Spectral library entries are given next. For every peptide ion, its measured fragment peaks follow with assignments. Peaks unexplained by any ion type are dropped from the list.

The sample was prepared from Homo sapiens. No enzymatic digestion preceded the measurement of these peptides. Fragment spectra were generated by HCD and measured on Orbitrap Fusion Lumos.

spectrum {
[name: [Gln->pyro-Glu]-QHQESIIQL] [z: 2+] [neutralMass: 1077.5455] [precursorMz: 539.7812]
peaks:
688.305; 999 <b6-H2O>
575.221; 519 <b5-H2O>
593.231; 517 <b5>
242.150; 510 <y2-H2O>
506.200; 344 <b4>
706.315; 331 <b6>
132.102; 210 <y1>
819.396; 181 <b7>
243.134; 177 <y2-NH3>
260.161; 162 <y2>
377.157; 156 <b3>
678.322; 102 <a6>
114.091; 49 <y1-H2O>
478.206; 44 <a4>
}
ID confidence: 0.99

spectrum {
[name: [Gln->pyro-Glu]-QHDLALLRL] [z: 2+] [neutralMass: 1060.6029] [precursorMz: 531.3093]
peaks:
364.125; 999 <b3>
585.408; 996 <y5>
813.520; 795 <y7>
249.098; 638 <b2>
514.371; 539 <y4>
698.493; 481 <y6>
477.209; 438 <b4>
548.247; 345 <b5>
221.103; 344 <a2>
449.214; 323 <a4>
401.287; 298 <y3>
465.761; 173 <b8^2+>
288.203; 146 <y2>
522.303; 119 <prec-H2O^2+>
661.331; 82 <b6>
475.794; 46 <y8^2+>
336.130; 34 <a3>
271.177; 33 <y2-NH3>
454.313; 29 <ALLR internal>
110.071; 26 <imm H>
384.259; 17 <y3-NH3>
383.276; 16 <y3-H2O>
520.251; 15 <a5>
132.102; 14 <y1>
795.509; 13 <y7-H2O>
633.337; 13 <a6>
774.414; 13 <b7>
300.155; 12 <DLA internal>
413.239; 12 <DLAL internal>
456.756; 12 <b8-H2O^2+>
270.192; 10 <y2-H2O>
}
ID confidence: 0.99

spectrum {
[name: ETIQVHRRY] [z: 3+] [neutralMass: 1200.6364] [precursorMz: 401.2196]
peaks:
429.738; 999 <y6^2+>
486.280; 599 <y7^2+>
421.225; 398 <y6-NH3^2+>
365.709; 337 <y5^2+>
316.175; 149 <y4^2+>
536.805; 148 <y8^2+>
614.316; 103 <y4-NH3>
136.076; 93 <imm Y>
307.661; 84 <y4-NH3^2+>
713.384; 67 <y5-NH3>
477.767; 54 <y7-NH3^2+>
213.087; 52 <b2-H2O>
357.196; 49 <y5-NH3^2+>
242.150; 43 <IQ internal>
110.072; 39 <imm H>
477.253; 38 <y3-NH3>
841.447; 36 <y6-NH3>
338.182; 29 <y2>
528.294; 25 <y8-NH3^2+>
203.103; 24 <a2>
343.199; 20 <TIQ internal>
247.645; 19 <y3^2+>
324.523; 16 <y7^3+>
}
ID confidence: 0.99

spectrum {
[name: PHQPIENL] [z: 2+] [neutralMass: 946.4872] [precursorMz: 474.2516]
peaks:
363.177; 999 <b3>
235.119; 967 <b2>
702.357; 410 <b6>
132.102; 360 <y1>
573.314; 357 <b5>
229.118; 314 <y2-NH3>
246.145; 250 <y2>
816.398; 237 <b7>
244.093; 207 <EN internal>
110.071; 143 <imm H>
351.682; 143 <b6^2+>
226.082; 132 <EN-H2O internal>
799.372; 117 <b7-NH3>
228.134; 101 <y2-H2O>
545.320; 95 <a5>
357.177; 89 <y3-H2O>
460.230; 85 <b4>
685.332; 84 <b6-NH3>
183.149; 75 <PI-CO internal>
266.125; 74 <HQ internal>
585.325; 70 <y5>
408.702; 66 <b7^2+>
798.388; 66 <b7-H2O>
216.098; 64 <EN-CO internal>
243.133; 60 <IE internal>
211.144; 60 <PI internal>
556.290; 57 <b5-NH3>
674.361; 55 <a6>
454.228; 54 <PIEN internal>
287.160; 53 <b5^2+>
339.202; 51 <QPI internal>
207.124; 50 <a2>
}
ID confidence: 0.99

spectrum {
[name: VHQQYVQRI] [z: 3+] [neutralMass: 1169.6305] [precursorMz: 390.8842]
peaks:
136.076; 999 <imm Y>
416.261; 925 <y3>
110.071; 551 <imm H>
515.330; 472 <y4>
237.135; 287 <b2>
493.249; 266 <b4>
132.102; 241 <y1>
365.194; 218 <b3>
399.235; 154 <y3-NH3>
511.271; 134 <b8-H2O^2+>
678.394; 108 <y5>
656.315; 89 <b5>
520.278; 78 <b8^2+>
}
ID confidence: 0.99